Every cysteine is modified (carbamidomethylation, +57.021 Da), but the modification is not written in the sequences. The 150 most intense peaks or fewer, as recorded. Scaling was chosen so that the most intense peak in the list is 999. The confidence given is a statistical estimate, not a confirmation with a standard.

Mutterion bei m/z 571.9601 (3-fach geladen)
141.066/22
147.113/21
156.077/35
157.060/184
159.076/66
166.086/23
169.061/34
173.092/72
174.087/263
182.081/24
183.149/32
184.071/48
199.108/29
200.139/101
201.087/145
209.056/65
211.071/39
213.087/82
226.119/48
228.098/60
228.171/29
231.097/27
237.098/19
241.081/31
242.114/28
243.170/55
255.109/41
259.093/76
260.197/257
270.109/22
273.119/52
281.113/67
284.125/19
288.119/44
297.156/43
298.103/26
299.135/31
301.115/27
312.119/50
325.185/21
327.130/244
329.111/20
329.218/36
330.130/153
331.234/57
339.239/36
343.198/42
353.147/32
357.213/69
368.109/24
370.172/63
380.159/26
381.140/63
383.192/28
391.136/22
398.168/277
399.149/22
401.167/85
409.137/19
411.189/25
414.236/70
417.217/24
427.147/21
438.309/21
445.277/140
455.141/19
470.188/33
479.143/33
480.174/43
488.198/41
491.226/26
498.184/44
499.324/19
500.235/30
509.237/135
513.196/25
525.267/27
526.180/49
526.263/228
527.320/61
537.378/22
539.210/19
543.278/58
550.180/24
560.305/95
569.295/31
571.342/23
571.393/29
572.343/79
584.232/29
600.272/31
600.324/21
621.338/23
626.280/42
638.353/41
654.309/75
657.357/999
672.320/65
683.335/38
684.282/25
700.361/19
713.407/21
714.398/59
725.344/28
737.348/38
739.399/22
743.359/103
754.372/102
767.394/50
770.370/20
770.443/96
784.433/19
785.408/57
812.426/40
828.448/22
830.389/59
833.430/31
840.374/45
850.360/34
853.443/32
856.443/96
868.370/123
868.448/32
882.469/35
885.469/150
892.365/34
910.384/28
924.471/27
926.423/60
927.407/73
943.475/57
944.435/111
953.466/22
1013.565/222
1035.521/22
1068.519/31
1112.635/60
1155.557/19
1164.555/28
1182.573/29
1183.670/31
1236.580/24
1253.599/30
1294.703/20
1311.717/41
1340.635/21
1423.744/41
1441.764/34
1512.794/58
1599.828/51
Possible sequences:
1. NSAEEAVKDIPDNAKL - 99%
Chemical formula: C72H120N20O28 | Theoretical neutral mass: 1712.8581 Da | Precursor mass error: +0.2 ppm | Share of listed intensity explained: 50% | Organism: Caenorhabditis elegans | Measured neutral mass: 1712.858 Da | Residues whose order the peaks leave open: K15-L16
Fragment ions:
  174.087 a2+
  184.071 b2-H2O+
  243.170 y2-NH3+
  255.109 b3-H2O+
  260.197 y2+
  270.109 internal SAE-H2O
  273.119 b3+
  288.119 internal SAE
  301.115 internal DNA
  312.119 internal AEE-H2O
  327.130 internal PDN
  330.130 internal AEE
  331.234 y3+
  343.198 internal VKD
  357.213 internal KDI
  398.168 internal PDNA
  401.167 internal AEEA
  414.236 internal AVKD
  445.277 y4+
  513.196 b5-H2O+
  526.263 internal PDNAK
  543.278 y5-NH3+
  560.305 y5+
  584.232 b6-H2O+
  657.357 y6+
  684.282 b7-NH3+
  770.443 y7+
  868.448 y8-NH3+
  885.469 y8+
  926.423 b9-H2O+
  927.407 b9-NH3+
  944.435 b9+
  1013.565 y9+
  1112.635 y10+
  1183.670 y11+
  1294.703 y12-H2O+
  1423.744 y13-H2O+
  1441.764 y13+
  1512.794 y14+
  1599.828 y15+

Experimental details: Sample origin: Caenorhabditis elegans. Conditions of this sample: strain: syp-4::ha(ie29); gfp::cosa-1(meIs8); genotype: HA-tagged SYP-4, GFP-tagged COSA-1; material: meiotic nuclei from germline; time: young adult (48 hours after L1); medium: peptone-enriched nematode growth medium with E. coli OP50; treatment: bait: anti-HA antibody (SYP-4::HA); extract: anti-HA immunoprecipitation, in-gel digestion. The digest was prepared with chymotrypsin.